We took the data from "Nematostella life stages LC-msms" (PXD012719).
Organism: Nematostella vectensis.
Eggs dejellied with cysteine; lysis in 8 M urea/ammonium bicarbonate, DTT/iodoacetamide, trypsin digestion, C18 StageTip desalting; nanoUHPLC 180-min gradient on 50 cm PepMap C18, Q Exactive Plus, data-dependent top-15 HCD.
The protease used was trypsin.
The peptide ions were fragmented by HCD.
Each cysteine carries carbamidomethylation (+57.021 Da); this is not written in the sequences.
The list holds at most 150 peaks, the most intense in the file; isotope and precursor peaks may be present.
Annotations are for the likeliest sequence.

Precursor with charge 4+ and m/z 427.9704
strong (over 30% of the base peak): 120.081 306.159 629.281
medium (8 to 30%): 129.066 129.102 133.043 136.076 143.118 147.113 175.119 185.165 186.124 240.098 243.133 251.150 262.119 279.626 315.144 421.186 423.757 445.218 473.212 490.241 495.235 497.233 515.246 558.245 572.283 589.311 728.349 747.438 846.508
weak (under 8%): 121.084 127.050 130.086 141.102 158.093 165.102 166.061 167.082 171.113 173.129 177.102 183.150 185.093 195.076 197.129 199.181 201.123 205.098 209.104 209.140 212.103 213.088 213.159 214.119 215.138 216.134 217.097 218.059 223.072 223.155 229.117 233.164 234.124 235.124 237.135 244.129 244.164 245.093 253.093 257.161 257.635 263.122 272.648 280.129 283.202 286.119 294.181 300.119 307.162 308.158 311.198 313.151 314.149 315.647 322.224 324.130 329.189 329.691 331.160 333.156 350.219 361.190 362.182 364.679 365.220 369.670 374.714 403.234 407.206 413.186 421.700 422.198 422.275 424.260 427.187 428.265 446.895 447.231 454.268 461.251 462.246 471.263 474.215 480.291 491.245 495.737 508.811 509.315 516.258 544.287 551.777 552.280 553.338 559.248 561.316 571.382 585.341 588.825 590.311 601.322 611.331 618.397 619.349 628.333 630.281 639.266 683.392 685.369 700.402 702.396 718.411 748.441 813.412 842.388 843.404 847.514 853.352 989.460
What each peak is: [(120.081, "immonium F"), (121.084, "immonium F+i"), (143.118, "VA-28 internal"), (158.093, "y1-17"), (171.113, "VA internal"), (175.119, "y1"), (185.165, "VI-28 internal"), (186.124, "NV-28 internal"), (209.104, "AH internal"), (209.140, "HV-28 internal"), (213.159, "VI internal"), (214.119, "NV internal"), (223.155, "LH-28 internal"), (234.124, "FN-28 internal"), (237.135, "HV internal"), (240.098, "b2-18"), (251.150, "LH internal"), (253.093, "HD internal"), (262.119, "FN internal"), (263.122, "FN internal+i"), (279.626, "y4^2"), (280.129, "y4^2+i"), (306.159, "y2"), (307.162, "y2+i"), (315.144, "y5^2"), (315.647, "y5^2+i"), (324.130, "AHD internal"), (350.219, "LHV internal"), (361.190, "FNV internal"), (364.679, "y6^2"), (413.186, "y7-17^2"), (421.186, "y3"), (421.700, "y7^2"), (422.198, "y7^2+i"), (446.895, "y11^3"), (447.231, "y11^3+i"), (490.241, "b4-18"), (491.245, "b4-18+i"), (495.235, "y8^2"), (495.737, "y8^2+i"), (551.777, "y9^2"), (552.280, "y9^2+i"), (558.245, "y4"), (559.248, "y4+i"), (589.311, "b5-18"), (590.311, "b5-18+i"), (629.281, "y5"), (630.281, "y5+i"), (702.396, "b6-18"), (728.349, "y6"), (842.388, "y7"), (989.460, "y8")]
Potential peptides:
- EQLHVIFNVAHDMR: confident, 99%
PTMs: none
Precursor error: +0.6 ppm
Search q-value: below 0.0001
Neutral mass: 1707.852 Da